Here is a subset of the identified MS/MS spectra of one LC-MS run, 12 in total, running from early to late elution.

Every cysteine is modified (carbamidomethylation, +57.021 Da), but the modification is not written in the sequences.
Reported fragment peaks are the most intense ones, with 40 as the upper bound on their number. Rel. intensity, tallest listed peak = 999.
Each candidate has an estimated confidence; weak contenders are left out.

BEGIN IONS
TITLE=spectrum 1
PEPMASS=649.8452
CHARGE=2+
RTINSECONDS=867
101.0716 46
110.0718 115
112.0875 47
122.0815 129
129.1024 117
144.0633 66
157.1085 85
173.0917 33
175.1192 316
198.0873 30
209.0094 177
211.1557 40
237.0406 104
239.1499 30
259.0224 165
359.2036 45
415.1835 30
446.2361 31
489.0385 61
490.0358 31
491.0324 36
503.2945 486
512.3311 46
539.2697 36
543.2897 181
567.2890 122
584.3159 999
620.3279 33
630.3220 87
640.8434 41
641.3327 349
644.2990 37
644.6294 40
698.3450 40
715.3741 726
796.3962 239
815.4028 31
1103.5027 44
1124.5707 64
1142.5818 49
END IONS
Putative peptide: RVVGGDPDKAER - high, 90%
Ions assigned:
112.09  imm. R-NH3
157.11  y1-H2O
175.12  y1
239.15  b2-NH3
503.29  y4
567.29  b6-NH3
584.32  b6
640.84  prec-H2O++
641.33  prec-NH3++
698.35  y6-NH3
715.37  y6
796.40  b8
1124.57  b11
1142.58  y11
Probably co-isolated: QSLGHGQHGSGSGQSPSPSR, charge 3, m/z 649.97; its peaks: y3 359.20, y4 446.24, y5 543.29, y6 630.32, y8 815.40, y12 1103.50

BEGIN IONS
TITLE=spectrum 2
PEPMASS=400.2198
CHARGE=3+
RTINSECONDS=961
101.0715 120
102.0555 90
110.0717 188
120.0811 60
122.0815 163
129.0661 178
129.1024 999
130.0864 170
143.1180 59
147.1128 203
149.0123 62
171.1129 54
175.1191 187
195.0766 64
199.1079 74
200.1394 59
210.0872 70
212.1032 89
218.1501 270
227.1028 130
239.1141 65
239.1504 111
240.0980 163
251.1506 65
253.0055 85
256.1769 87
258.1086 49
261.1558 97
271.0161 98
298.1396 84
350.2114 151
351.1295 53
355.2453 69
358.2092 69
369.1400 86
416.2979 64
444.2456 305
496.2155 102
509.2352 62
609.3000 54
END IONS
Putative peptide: QQEQLKPEAK - high, 90%
Ions assigned:
101.07  a1
102.06  imm. E
129.10  y1-H2O
130.09  y1-NH3
147.11  y1
200.14  y2-H2O
218.15  y2
239.11  b2-H2O
240.10  b2-NH3
298.14  int(PEA)
369.14  b3-NH3
444.25  y4
496.22  b4-H2O
609.30  b5-H2O

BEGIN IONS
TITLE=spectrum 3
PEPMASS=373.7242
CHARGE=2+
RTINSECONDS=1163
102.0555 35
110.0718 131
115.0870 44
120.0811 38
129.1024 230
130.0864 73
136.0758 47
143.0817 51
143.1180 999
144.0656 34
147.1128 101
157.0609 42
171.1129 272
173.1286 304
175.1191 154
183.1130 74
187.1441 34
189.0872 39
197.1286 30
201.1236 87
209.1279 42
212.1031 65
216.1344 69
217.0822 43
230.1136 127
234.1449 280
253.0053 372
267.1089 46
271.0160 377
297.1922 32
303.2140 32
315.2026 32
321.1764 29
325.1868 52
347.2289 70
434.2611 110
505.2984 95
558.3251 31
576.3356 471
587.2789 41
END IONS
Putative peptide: AVAASLSK - very high, 99%
Ions assigned:
115.09  int(AA-CO)
129.10  y1-H2O
130.09  y1-NH3
143.08  int(AA)
143.12  a2
147.11  y1
171.11  b2
173.13  int(SL-CO)
183.11  int(SL-H2O)
201.12  int(SL)
212.10  int(AAS-H2O)
216.13  y2-H2O
230.11  int(AAS)
234.14  y2
347.23  y3
434.26  y4
505.30  y5
558.33  y6-H2O
576.34  y6

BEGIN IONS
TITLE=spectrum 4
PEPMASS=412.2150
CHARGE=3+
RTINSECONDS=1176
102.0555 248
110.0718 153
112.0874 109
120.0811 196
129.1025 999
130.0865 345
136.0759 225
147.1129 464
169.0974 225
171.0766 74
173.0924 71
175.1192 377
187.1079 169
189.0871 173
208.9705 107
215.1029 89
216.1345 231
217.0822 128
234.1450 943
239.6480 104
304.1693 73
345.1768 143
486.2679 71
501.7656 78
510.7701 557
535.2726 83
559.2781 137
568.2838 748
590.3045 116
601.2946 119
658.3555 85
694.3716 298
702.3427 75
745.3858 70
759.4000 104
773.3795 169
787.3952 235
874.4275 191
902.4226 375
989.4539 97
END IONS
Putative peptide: VDSRLETAESK - very high, 99%
Ions assigned:
102.06  imm. E
112.09  imm. R-NH3
129.10  y1-H2O
130.09  y1-NH3
147.11  y1
173.09  y3-H2O++
187.11  a2
189.09  int(ES-CO)
215.10  b2
216.13  y2-H2O
217.08  int(ES)
234.15  y2
345.18  y3-H2O
486.27  int(SRLE)
501.77  y9-H2O++
510.77  y9++
535.27  y5
559.28  y10-H2O++
568.28  y10++

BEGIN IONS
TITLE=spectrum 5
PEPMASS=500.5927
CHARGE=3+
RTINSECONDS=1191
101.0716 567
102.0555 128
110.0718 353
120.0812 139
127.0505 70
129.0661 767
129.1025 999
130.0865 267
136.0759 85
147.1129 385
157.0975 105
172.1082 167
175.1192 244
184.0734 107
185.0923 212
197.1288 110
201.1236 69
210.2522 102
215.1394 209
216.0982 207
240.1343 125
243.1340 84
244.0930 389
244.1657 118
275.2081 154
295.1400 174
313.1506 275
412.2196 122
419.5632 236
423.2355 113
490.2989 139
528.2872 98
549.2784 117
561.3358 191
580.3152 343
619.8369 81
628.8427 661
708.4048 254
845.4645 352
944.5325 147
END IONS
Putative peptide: AGDPSQVHFASQKK - very high, 99%
Ions assigned:
101.07  a2
110.07  imm. H
120.08  imm. F
129.07  b2
129.10  y1-H2O
130.09  y1-NH3
147.11  y1
157.10  int(PS-CO)
185.09  int(PS)
216.10  a3
244.09  b3
275.21  y2
295.14  int(PSQ-H2O)
313.15  int(PSQ)
412.22  int(PSQV)
419.56  y11+++
423.24  y7++
490.30  y4
528.29  y9-NH3++
549.28  int(PSQVH)
561.34  y5
580.32  y10++
619.84  y11-H2O++
628.84  y11++
708.40  y6
845.46  y7
944.53  y8

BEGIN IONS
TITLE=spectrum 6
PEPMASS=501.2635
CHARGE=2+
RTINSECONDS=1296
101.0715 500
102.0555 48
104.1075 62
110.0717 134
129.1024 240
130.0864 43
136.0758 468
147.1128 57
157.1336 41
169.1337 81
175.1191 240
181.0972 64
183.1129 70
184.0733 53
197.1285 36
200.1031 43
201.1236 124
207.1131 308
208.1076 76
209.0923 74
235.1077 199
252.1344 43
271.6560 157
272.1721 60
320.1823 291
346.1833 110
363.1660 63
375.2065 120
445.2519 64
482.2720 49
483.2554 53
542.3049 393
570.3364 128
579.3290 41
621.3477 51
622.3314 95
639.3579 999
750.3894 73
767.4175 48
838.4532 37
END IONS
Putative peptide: YAQPPVGNR - very high, 99%
Ions assigned:
101.07  imm. Q
136.08  imm. Y
169.13  int(PV-CO)
175.12  y1
197.13  int(PV)
200.10  int(AQ)
207.11  a2
235.11  b2
271.66  y5++
320.18  y6++
346.18  y3
363.17  b3
445.25  y4
542.30  y5
622.33  y6-NH3
639.36  y6
750.39  y7-NH3
767.42  y7
838.45  y8

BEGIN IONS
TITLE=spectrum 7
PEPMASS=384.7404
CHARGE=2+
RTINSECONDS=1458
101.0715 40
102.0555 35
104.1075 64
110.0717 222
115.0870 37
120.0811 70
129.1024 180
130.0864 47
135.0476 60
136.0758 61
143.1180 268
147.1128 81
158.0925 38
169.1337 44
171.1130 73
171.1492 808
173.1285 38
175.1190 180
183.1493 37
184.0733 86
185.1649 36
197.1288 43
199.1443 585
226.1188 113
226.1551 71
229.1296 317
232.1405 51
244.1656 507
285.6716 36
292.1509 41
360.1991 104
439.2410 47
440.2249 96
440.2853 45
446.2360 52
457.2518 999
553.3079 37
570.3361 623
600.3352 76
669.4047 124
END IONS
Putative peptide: VVLPQGR - very high, 99%
Ions assigned:
101.07  imm. Q
158.09  y1-NH3
171.15  a2
175.12  y1
199.14  b2
226.12  int(PQ)
229.13  y4++
232.14  y2
285.67  y5++
360.20  y3
439.24  y4-H2O
440.22  y4-NH3
457.25  y4
553.31  y5-NH3
570.34  y5
669.40  y6

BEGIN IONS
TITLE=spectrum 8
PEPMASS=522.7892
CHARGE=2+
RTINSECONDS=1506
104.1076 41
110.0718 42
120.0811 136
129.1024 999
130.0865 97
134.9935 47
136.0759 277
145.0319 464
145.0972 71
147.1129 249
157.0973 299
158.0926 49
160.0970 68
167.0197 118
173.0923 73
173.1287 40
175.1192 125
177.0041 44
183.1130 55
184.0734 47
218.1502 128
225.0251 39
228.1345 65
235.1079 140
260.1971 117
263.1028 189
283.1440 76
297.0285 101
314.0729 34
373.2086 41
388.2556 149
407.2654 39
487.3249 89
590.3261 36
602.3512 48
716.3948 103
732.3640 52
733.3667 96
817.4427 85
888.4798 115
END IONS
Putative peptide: GVATNDVGIAK - very high, 99%
Ions assigned:
129.10  a2
130.09  y1-NH3
145.10  int(AT-CO)
147.11  y1
157.10  b2
173.09  int(AT)
218.15  y2
228.13  b3
388.26  y4
487.32  y5
602.35  y6
716.39  y7
817.44  y8
888.48  y9

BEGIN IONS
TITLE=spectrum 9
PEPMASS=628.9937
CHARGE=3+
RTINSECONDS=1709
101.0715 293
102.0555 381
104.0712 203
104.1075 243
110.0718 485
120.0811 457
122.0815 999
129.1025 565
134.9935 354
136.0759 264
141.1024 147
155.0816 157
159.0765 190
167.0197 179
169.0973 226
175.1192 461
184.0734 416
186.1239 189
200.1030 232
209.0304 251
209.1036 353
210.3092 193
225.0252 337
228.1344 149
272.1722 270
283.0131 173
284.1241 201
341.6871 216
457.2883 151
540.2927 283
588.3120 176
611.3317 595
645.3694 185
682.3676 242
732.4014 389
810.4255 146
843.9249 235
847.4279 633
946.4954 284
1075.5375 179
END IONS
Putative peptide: HAAFLAAQEVDSSTGKPR - very high, 99%
Ions assigned:
101.07  imm. Q
102.06  imm. E
110.07  imm. H
120.08  imm. F
159.08  int(TG)
175.12  y1
186.12  int(GK)
200.10  int(AQ)
209.10  b2
272.17  y2
341.69  b7++
457.29  y4
540.29  b5
611.33  b6
645.37  y6
682.37  b7
732.40  y7
810.43  b8
847.43  y8
946.50  y9
1075.54  y10

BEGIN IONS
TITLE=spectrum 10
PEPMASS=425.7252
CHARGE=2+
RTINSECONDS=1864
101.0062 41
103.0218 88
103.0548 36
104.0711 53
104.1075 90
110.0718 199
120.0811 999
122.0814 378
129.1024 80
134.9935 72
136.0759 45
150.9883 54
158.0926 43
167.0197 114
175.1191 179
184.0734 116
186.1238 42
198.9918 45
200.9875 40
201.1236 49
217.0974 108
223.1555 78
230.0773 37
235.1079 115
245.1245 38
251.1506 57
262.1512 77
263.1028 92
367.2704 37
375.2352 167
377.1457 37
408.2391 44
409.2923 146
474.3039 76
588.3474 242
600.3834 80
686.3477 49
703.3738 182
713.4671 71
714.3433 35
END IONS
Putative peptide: FDNVLSR - very high, 99%
Ions assigned:
120.08  imm. F
158.09  y1-NH3
175.12  y1
201.12  int(LS)
230.08  int(DN)
235.11  a2
245.12  y2-NH3
262.15  y2
263.10  b2
375.24  y3
377.15  b3
474.30  y4
588.35  y5
686.35  y6-NH3
703.37  y6

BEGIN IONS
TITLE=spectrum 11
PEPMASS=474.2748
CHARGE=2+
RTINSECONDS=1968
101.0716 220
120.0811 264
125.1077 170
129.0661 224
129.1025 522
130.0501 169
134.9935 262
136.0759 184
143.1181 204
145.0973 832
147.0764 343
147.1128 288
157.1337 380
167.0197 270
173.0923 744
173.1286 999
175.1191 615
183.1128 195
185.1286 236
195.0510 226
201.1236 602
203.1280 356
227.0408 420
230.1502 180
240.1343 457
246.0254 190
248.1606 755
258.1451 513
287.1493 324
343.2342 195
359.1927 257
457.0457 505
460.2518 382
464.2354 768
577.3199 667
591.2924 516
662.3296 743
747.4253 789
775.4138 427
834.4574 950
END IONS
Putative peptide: LSGLLSETK - very high, 99%
Ions assigned:
129.10  y1-H2O
147.11  y1
173.13  a2
183.11  b2-H2O
201.12  b2
230.15  a3
240.13  b3-H2O
248.16  y2
258.15  b3
359.19  y3-H2O
464.24  y4
577.32  y5
747.43  y7
834.46  y8

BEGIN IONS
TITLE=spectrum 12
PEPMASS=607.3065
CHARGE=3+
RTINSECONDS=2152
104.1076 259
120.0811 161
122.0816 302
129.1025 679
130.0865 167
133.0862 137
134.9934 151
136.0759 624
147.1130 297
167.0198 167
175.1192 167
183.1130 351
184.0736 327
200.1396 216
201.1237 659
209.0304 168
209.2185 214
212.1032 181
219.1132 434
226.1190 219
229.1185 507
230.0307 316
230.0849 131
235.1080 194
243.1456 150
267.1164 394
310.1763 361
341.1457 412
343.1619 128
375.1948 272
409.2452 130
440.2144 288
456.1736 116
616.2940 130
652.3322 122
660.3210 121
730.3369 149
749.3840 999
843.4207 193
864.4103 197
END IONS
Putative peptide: LDINKDGSLDPNEVYK - very high, 99%
Ions assigned:
129.10  y1-H2O
130.09  y1-NH3
136.08  imm. Y
147.11  y1
201.12  a2
212.10  int(PN)
229.12  b2
243.15  int(NK)
310.18  y2
341.15  int(PNE)
343.16  int(DIN)
375.19  y6++
409.25  y3
440.21  int(LDPN)
456.17  int(DPNE)
652.33  y5
749.38  y6
843.42  b8
864.41  y7

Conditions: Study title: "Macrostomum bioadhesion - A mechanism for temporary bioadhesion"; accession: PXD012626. Taxon: Macrostomum lignano. Footprint, tail tissue or PNA pull-down proteins reduced (DTT), alkylated (iodoacetamide), digested with trypsin, chymotrypsin, V8, LysC or LysN, ZipTip C18 cleanup; nano-HPLC C18 column coupled to Q Exactive. Experimental condition: strain: DV1. The protease here was trypsin. Instrument = Q Exactive; fragmentation = HCD.